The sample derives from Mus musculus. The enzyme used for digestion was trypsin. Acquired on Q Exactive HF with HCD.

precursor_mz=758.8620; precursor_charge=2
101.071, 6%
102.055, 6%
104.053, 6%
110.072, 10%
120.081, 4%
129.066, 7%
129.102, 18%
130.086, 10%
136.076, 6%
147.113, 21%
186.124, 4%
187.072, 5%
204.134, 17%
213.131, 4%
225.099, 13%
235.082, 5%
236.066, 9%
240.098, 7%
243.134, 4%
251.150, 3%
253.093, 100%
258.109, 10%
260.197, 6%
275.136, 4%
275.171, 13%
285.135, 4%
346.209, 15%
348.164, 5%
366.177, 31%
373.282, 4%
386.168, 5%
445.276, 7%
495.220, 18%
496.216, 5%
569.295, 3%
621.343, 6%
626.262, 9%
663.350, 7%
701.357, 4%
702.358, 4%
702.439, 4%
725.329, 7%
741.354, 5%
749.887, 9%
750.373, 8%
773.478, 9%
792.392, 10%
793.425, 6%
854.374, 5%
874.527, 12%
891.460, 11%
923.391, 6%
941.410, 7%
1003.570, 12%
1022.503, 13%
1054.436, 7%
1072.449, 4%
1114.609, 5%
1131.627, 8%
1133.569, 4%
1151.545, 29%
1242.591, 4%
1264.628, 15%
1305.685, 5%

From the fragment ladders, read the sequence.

Precursor (2+) at m/z 758.8620: neutral mass 1515.709 Da.

y-ion series, C-terminus onward, starting at 19.018 (water plus a proton):
y1 147.113: +128.095 = K
y2 204.134: +57.021 = G
y3 275.171: +71.037 = A
y4 346.209: +71.038 = A
y5 445.276: +99.067 = V
y7 663.350: +218.074 = a gap that may be A + M(+15.99), or M + S (this step gives no order)
y8 792.392: +129.042 = E
y9 891.460: +99.068 = V
y10 1022.503: +131.043 = M
y11 1151.545: +129.042 = E
y12 1264.628: +113.083 = L/I
From the last y ion up to MH+: 252.09 = a gap that may be D + H (this step gives no order)

b fragments, read from the N-terminus, starting with one proton (1.007):
b2 253.093: +252.086 = a gap that may be D + H (this step gives no order)
b3 366.177: +113.084 = L/I
b4 495.220: +129.043 = E
b5 626.262: +131.042 = M
b6 725.329: +99.067 = V
b7 854.374: +129.045 = E
b8 941.410: +87.036 = S
b9 1072.449: +131.039 = M

These singly charged ions give only part of the sequence: <252.086>LEMVESMVAAGK. L is written for L/I.

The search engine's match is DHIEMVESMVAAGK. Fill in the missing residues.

252.086 Da is DH, whose residues add up to 252.086.
Whole peptide: calculated 1515.706 Da, measured 1515.709.

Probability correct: 99%
Annotation:
- y1, 147.113
- y2, 204.134
- y3, 275.171
- y4, 346.209
- y5, 445.276
- y7, 663.350
- y8, 792.392
- y9, 891.460
- y10, 1022.503
- y11, 1151.545
- y12, 1264.628
- b2, 253.093
- b3, 366.177
- b4, 495.220
- b5, 626.262
- b6, 725.329
- b7, 854.374
- b8, 941.410
- b9, 1072.449
- y1-H2O, 129.102
- y1-NH3, 130.086
- y2-H2O, 186.124
- b2-H2O, 235.082
- b3-H2O, 348.164
- b8-H2O, 923.391
- b9-H2O, 1054.436
- a2, 225.099
- internal-IE, 243.134
- internal-HI, 251.150
- Imm-E, 102.055
- Imm-M, 104.053
- Imm-H, 110.072
Likely co-fragmented peptide: AGEQQETASLELLK, charge 2, m/z 758.90; its peaks: b2 129.066, b3 258.109, y2 260.197, y3 373.282, b4 386.168, y6 702.439, y7 773.478, y8 874.527, y9 1003.570, y10 1131.627